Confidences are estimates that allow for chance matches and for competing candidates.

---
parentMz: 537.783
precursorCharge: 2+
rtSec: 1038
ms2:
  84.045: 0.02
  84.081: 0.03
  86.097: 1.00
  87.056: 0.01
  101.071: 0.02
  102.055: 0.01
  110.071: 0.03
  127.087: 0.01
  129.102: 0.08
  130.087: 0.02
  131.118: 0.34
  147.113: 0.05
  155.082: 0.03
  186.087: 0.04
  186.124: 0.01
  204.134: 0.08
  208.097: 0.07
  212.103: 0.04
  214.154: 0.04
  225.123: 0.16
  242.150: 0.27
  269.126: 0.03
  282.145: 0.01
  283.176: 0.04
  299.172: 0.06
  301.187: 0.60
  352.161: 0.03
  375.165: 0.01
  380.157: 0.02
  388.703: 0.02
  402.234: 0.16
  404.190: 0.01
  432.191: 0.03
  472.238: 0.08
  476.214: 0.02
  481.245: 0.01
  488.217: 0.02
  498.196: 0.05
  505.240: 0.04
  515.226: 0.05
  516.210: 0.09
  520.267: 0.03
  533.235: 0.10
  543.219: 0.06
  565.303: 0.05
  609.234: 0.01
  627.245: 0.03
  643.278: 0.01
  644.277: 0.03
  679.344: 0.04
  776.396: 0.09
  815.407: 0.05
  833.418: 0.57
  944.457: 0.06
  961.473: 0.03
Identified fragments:
147.113	y1
204.134	y2
301.187	y3
402.234	y4
565.303	y5
679.344	y6
776.396	y7
388.703	y7^2
833.418	y8
961.473	y9
481.245	y9^2
242.150	b2
299.172	b3
129.102	y1-18
130.087	y1-17
186.124	y2-18
283.176	y3-18
815.407	y8-18
944.457	y9-17
472.238	y9-18^2
225.123	b2-17
282.145	b3-17
214.154	a2
127.087	GP-28 internal
155.082	GP internal
186.087	QG internal
212.103	PN internal
269.126	GPN internal
375.165	PNY internal
432.191	GPNY internal
476.214	PNYT internal
84.045	imm. Q-17
84.081	imm. K-17
86.097	imm. L/I
87.056	imm. N
101.071	imm. Q
Candidate: IQGPNYTPGK
Match confidence: 0.99
Close rivals: nothing close
Modifications: none; Formula: C48H75N13O15; Monoisotopic mass: 1073.5506 Da; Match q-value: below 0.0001; From protein: Elongation factor 2 (SMACR_00852, A0A8S9A7J5); Organism: Sordaria macrospora; Stretches of unproven order: none

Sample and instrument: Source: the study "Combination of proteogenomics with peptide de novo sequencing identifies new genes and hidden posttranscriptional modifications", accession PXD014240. Organism: Sordaria macrospora. Sample conditions: strain: R19027 (wild type); genotype: wild type; genome: PRJNA391581; material: mycelium; time: 7 days; medium: BMM liquid medium; method: trypsin digestion, pH 8. The proteins had been digested by trypsin.